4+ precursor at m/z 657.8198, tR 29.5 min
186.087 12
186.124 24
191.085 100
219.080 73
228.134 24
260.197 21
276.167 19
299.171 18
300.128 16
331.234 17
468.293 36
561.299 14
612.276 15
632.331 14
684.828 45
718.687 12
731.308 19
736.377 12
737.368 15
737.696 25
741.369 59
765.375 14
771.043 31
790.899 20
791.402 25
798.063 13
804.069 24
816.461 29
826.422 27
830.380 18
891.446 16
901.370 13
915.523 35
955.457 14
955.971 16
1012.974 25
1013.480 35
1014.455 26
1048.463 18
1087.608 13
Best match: SMVTGKDEEAVLNEAERGEDHALK
Chance of being right: 0.99
Mass error: +0.1 ppm | Explained intensity: 67% | Order not fixed by the main ion series: S1-M2, G5-K6, N13-D20, L23-K24
Interpreted peaks: 186.12 int(GK), 191.09 a2, 219.08 b2, 228.13 int(LN), 260.20 y2, 331.23 y3, 468.29 y4, 684.83 y12²⁺, 737.37 y20³⁺, 737.70 y20³⁺ M+1, 741.37 y13²⁺, 771.04 y21³⁺, 790.90 y14²⁺, 791.40 y14²⁺ M+1, 804.07 y22³⁺, 826.42 y15²⁺, 830.38 b8-H2O, 955.46 y17²⁺, 1012.97 y18²⁺, 1013.48 y18²⁺ M+1, 1048.46 b10
Further peaks fit a co-eluting peptide: ANNVVAIAGIDTR [z=2] - 186.09 b2, 276.17 y2, 300.13 b3, 561.30 y5, 632.33 y6, 816.46 y8, 915.52 y9

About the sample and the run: Protein cleavage by trypsin. Instrument = Q Exactive.